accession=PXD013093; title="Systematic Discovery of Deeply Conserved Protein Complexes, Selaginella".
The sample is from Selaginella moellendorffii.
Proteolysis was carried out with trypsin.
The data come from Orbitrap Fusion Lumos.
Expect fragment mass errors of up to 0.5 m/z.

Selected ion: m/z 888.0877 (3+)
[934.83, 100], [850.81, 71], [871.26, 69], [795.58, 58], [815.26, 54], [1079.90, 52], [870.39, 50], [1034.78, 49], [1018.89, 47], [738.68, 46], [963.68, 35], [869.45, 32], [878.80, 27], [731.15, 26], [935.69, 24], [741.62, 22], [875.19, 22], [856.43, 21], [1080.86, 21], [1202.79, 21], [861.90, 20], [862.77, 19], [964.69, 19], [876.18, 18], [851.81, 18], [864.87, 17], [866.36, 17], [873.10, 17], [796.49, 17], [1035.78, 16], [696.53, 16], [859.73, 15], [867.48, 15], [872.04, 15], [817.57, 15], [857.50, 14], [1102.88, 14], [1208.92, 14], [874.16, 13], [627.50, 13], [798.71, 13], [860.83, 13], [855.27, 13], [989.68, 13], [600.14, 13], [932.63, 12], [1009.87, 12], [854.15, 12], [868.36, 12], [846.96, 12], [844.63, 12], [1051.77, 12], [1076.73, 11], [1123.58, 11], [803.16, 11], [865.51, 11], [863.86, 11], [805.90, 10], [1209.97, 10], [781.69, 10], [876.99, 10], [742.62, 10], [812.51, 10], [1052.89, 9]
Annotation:
m/z 817.57: y9
m/z 932.63: y10 +N[Deamidated]
m/z 989.68: y11 +G
m/z 1076.73: y12 +S
m/z 731.15: y16++
m/z 815.26: y18++ +PA
m/z 850.81: y19++ +A
m/z 934.83: y21++ +PA
m/z 1018.89: y23++ +PA
m/z 1102.88: y25++ +PA
m/z 627.50: b6
m/z 795.58: b8 +PA
m/z 963.68: b10 +PA
m/z 1034.78: b11 +A
m/z 1202.79: b13 +PA
m/z 866.36: b19++
m/z 796.49: b8 isotope
m/z 964.69: b10 isotope
m/z 1035.78: b11 isotope
Potential peptides: {"IEESPAPAPAAPAPASESGN[Deamidated]GEAAAEAAK": "85%"}
PTMs: deamidation on N20
Share of listed intensity explained: 42%
Backbone bonds with an ion: 10 of 28
Source protein: CRAL-TRIO domain-containing protein (SELMODRAFT_124840, D8SU07)
Residues: 36-64
Order not shown by the fragments: I1-S4, P5-A6, P7-A8, P9-A10, P12-A13, P14-E17, G21-K29